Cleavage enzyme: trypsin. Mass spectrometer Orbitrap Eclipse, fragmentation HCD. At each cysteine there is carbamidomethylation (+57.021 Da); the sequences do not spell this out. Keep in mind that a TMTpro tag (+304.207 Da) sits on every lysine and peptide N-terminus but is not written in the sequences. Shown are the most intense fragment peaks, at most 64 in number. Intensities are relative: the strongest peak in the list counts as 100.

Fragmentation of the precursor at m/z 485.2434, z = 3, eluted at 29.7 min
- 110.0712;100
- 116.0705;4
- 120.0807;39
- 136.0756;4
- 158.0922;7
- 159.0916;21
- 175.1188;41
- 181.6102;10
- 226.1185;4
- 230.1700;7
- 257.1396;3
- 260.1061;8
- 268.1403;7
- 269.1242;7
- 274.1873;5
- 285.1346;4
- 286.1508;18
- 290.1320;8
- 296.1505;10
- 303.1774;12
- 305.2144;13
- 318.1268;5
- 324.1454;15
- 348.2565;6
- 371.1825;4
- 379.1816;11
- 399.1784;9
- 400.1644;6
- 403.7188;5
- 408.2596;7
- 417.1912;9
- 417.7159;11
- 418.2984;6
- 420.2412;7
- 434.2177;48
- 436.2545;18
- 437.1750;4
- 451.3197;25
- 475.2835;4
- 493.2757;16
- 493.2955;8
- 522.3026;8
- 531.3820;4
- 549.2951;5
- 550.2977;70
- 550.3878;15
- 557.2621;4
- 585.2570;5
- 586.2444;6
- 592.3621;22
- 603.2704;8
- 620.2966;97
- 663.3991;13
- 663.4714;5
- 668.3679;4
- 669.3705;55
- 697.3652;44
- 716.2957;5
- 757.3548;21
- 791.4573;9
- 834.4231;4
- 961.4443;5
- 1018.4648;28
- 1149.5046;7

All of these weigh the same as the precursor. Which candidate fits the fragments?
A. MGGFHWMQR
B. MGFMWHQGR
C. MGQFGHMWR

A, i.e. MGGFHWMQR.

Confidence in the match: almost certain, 99%
Identified fragments:
110.0712 imm(H)
620.2966 y(4)
550.2977 b(3)
669.3705 a(4)
434.2177 y(3)
697.3652 b(4)
175.1188 y(1)
120.0807 imm(F)
1018.4648 y(8)
757.3548 y(5)
159.0916 imm(W)
286.1508 y(2)-NH3
436.2545 b(1)
493.2757 b(2)
324.1454 HW internal
305.2144 cleaved tag
303.1774 y(2)
417.7159 b(5)++
379.1816 y(5)++
296.1505 HW-CO internal
417.1912 y(3)-NH3
399.1784 GGFH internal
603.2704 y(4)-NH3
522.3026 a(3)
290.1320 WM-CO internal
260.1061 MQ internal
158.0922 y(1)-NH3
408.2596 a(1)
318.1268 WM internal
961.4443 y(7)
834.4231 b(5)
285.1346 FH internal
257.1396 FH-CO internal